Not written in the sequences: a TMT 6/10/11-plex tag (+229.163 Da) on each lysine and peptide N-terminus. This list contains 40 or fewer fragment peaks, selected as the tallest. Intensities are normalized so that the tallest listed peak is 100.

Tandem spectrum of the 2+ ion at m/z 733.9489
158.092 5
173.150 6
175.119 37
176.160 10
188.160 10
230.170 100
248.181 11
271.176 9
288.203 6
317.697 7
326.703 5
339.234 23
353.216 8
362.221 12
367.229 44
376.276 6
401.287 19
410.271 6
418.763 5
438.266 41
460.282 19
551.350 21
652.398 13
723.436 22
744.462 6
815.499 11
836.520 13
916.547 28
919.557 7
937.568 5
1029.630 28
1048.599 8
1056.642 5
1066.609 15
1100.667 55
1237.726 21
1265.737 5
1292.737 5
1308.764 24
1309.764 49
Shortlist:
  HAITALTEILR (0.99)
Precursor error: +0.9 ppm
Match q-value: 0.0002
Neutral mass: 1465.883 Da
Order not fixed by the main ion series: none
Marked peaks:
175.119  y_1 +R
288.203  y_2 +L
401.287  y_3 +I
744.462  y_6 +LTE
815.499  y_7 +A
916.547  y_8 +T
1029.630  y_9 +I
1100.667  y_10 +A
367.229  b_1 +H
438.266  b_2 +A
551.350  b_3 +I
652.398  b_4 +T
723.436  b_5 +A
362.221  b_5++
836.520  b_6 +L
418.763  b_6++
937.568  b_7 +T
1066.609  b_8 +E
158.092  y_1-NH3
271.176  y_2-NH3
353.216  b_5-H2O++
919.557  b_7-H2O
460.282  b_7-H2O++
1048.599  b_8-H2O
339.234  a_1
410.271  a_2
230.170  tag ion

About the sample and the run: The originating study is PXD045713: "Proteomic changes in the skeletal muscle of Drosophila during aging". Sample organism: Drosophila melanogaster. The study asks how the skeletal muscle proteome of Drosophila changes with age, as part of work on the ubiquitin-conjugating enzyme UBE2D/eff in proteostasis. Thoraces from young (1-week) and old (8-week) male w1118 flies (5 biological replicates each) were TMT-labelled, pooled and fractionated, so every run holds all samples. The sample: run type: fraction series; strain: w1118; material: thorax (skeletal muscle), male; mixed conditions: age 1 week and 8 weeks; fraction: 15. Protease for the digest: trypsin. For these measurements the instrument was Orbitrap Fusion and fragmentation was done by HCD.